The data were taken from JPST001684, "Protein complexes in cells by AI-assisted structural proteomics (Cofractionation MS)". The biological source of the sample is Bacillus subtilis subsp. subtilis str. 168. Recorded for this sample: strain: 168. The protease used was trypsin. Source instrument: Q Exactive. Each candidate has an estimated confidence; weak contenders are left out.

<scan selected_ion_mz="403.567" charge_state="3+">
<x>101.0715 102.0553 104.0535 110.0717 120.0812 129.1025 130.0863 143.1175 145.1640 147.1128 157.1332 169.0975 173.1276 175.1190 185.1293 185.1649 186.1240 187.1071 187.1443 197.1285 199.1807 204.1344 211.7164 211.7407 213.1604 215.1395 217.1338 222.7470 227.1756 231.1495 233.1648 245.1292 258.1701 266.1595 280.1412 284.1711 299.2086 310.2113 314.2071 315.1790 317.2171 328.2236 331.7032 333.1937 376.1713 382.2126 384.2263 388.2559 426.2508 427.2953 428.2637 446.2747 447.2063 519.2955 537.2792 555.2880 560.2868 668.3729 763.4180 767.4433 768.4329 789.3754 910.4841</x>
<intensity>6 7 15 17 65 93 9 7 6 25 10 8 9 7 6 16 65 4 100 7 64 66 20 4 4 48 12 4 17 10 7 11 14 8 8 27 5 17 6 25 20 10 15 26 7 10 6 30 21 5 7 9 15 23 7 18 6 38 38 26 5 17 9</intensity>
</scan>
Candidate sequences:
#1 IGKFPFMAIGK (very high, 99%)
Chemical formula: C59H93N13O12S
Bonds covered: 7 of 10
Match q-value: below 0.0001
From protein: Dihydrolipoyl dehydrogenase (bfmBC, P54533)
Position in protein: 384-394
Assignments:
147.1128 y1 +K
204.1344 y2 +G
317.2171 y3 +I
388.2559 y4 +A
519.2955 y5 +M
763.4180 y7 +PF
382.2126 y7(2+)
910.4841 y8 +F
299.2086 b3 +IGK
446.2747 b4 +F
129.1025 y1-18
130.0863 y1-17
186.1240 y2-18
187.1071 y2-17
428.2637 b4-18
143.1175 a2
333.1937 int(GKF)
376.1713 int(PFM)
447.2063 int(PFMA)
560.2868 int(PFMAI)
104.0535 immonium M
120.0812 immonium F